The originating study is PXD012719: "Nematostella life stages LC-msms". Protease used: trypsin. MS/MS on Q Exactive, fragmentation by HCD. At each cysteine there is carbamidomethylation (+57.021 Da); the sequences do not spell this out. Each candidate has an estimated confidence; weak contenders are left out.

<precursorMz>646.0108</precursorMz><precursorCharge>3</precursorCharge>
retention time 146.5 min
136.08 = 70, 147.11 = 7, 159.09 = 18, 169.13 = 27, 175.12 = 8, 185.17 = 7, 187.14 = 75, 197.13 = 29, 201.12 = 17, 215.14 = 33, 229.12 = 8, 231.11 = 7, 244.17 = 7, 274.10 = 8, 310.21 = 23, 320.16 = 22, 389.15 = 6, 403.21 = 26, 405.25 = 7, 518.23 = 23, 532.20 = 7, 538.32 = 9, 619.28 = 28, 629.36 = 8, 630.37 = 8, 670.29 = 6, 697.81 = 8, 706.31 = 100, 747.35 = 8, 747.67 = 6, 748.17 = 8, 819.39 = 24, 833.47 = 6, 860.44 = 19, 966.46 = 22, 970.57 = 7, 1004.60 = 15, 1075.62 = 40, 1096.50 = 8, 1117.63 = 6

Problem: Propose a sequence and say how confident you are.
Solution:
  VGYLPVLVEFLSTDNNR: very high, 99%

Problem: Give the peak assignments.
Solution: {"136.08": "imm(Y)", "169.13": "int PV-CO", "175.12": "y1", "197.13": "int PV", "201.12": "int LS", "229.12": "int VE", "310.21": "int LPV", "320.16": "b3", "403.21": "y3", "518.23": "y4", "538.32": "int PVLVE", "619.28": "y5", "629.36": "b6", "706.31": "y6", "819.39": "y7", "966.46": "y8", "1117.63": "b10"}

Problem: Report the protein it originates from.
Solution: Serine/threonine-protein phosphatase 4 regulatory subunit 1 (NEMVEDRAFT_v1g117911, A7SGX4), residues 587 to 603.

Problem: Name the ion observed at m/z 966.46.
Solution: Peak at m/z 966.46, assigned y8: the last 8 residues (FLSTDNNR), charge 1+.